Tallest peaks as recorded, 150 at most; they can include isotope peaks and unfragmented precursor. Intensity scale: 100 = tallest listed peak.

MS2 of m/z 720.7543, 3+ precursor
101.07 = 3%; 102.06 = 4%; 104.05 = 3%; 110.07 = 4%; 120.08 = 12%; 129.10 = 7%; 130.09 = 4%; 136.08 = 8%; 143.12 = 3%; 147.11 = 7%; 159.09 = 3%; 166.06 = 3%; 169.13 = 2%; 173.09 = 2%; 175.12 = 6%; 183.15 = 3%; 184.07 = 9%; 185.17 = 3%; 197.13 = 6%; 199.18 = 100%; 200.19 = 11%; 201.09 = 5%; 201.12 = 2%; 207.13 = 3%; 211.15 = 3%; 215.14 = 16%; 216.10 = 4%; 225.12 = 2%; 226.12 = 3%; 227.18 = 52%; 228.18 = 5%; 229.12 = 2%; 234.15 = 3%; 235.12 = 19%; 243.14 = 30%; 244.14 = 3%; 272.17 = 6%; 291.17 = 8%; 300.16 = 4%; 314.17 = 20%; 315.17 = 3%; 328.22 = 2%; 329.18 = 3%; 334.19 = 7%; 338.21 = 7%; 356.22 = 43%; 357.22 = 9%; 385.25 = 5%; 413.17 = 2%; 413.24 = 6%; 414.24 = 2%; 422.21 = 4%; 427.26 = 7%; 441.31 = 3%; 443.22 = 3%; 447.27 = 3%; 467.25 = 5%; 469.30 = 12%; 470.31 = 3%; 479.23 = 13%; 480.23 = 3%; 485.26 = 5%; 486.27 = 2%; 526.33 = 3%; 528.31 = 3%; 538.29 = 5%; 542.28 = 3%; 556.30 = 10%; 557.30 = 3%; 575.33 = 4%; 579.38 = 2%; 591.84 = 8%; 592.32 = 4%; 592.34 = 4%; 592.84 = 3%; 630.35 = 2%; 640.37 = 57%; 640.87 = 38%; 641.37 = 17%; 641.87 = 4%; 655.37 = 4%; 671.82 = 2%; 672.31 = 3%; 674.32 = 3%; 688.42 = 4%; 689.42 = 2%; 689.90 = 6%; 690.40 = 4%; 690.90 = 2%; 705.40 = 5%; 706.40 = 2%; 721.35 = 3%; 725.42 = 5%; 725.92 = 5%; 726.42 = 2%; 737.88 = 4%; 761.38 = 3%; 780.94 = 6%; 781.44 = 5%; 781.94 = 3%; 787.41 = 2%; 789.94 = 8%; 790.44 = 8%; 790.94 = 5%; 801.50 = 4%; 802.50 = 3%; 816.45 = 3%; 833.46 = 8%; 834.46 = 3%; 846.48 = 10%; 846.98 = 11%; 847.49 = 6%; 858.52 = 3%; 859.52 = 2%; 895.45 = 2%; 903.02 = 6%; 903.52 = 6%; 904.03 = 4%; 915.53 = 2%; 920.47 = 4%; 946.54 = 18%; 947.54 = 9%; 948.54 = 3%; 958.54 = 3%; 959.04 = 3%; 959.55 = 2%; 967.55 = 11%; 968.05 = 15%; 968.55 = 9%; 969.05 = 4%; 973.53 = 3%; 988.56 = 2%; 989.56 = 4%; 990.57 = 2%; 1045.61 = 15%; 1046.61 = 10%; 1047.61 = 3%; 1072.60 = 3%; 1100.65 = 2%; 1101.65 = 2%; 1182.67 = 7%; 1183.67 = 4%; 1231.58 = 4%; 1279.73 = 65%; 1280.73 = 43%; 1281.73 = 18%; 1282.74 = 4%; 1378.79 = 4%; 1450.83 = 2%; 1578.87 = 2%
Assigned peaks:
ion	m/z
y1+ +K	147.11
y2+ +S	234.15
y3+ +G	291.17
y4+ +M	422.21
y5+ +G	479.23
y6+ +L	592.32
y7+ +I	705.40
y8+ +Q	833.46
y9+ +L	946.54
y10+ +V	1045.61
y11+ +H	1182.67
y11++	591.84
y12+ +P	1279.73
y12++	640.37
y13+ +V	1378.79
y13++	689.90
y14++ +A	725.42
y15+ +E	1578.87
y15++	789.94
y16++ +L	846.48
y17++ +L	903.02
y18++ +E	967.55
b2+ +LI	227.18
b3+ +E	356.22
b4+ +L	469.30
y1-H2O+	129.10
y1-NH3+	130.09
y15-H2O++	780.94
y18-H2O++	958.54
b3-H2O+	338.21
a2+	199.18
a3+	328.22
a4+	441.31
internal-VP-CO	169.13
internal-EA-CO	173.09
internal-VP	197.13
internal-EA	201.09
internal-PH-CO	207.13
internal-IE-CO	215.14
internal-IE-H2O	225.12
internal-PH	235.12
internal-IE	243.14
internal-EAV	300.16
internal-LEA	314.17
internal-VPH	334.19
internal-LEAV	413.24
internal-LLEA	427.26
internal-PHVL	447.27
internal-ELLE	485.26
internal-PHVLQ	575.33
internal-PHVLQI	688.42
immonium Q	101.07
immonium E	102.06
immonium M	104.05
immonium H	110.07
a2+ M+1	200.19
b2+ M+1	228.18
internal-IE M+1	244.14
internal-LEA M+1	315.17
b3+ M+1	357.22
internal-LEAV M+1	414.24
b4+ M+1	470.31
y5+ M+1	480.23
internal-ELLE M+1	486.27
y11++ M+1	592.34
y11++ M+2	592.84
y12++ M+1	640.87
y12++ M+2	641.37
y12++ M+3	641.87
internal-PHVLQI M+1	689.42
y13++ M+1	690.40
y13++ M+2	690.90
y7+ M+1	706.40
y14++ M+1	725.92
y14++ M+2	726.42
y15-H2O++ M+1	781.44
y15-H2O++ M+2	781.94
y15++ M+1	790.44
y15++ M+2	790.94
y8+ M+1	834.46
y16++ M+1	846.98
y16++ M+2	847.49
y17++ M+1	903.52
y17++ M+2	904.03
y9+ M+1	947.54
y9+ M+2	948.54
y18-H2O++ M+1	959.04
y18++ M+1	968.05
y18++ M+2	968.55
y18++ M+3	969.05
y10+ M+1	1046.61
y10+ M+2	1047.61
y11+ M+1	1183.67
y12+ M+1	1280.73
y12+ M+2	1281.73
y12+ M+3	1282.74
First choice: LIELLEAVPHVLQILGMGSK
Conf.: 0.99
PTMs: none
Formula: C99H170N24O27S
Error: +1.1 ppm
Share of listed intensity explained: 83%
Backbone bonds with an ion: 18 of 19
Source protein: Meiosis regulator and mRNA stability factor 1 (MARF1, Q9Y4F3)
Residues: 1146-1165
Protein's organism: Homo sapiens
Order not shown by the fragments: none

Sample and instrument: The origin of the sample is Homo sapiens. Recorded for this sample: material: bladder tissue; method: LC-MS/MS, Q Exactive HF. Proteins were cut into peptides with trypsin. Fragmentation by HCD.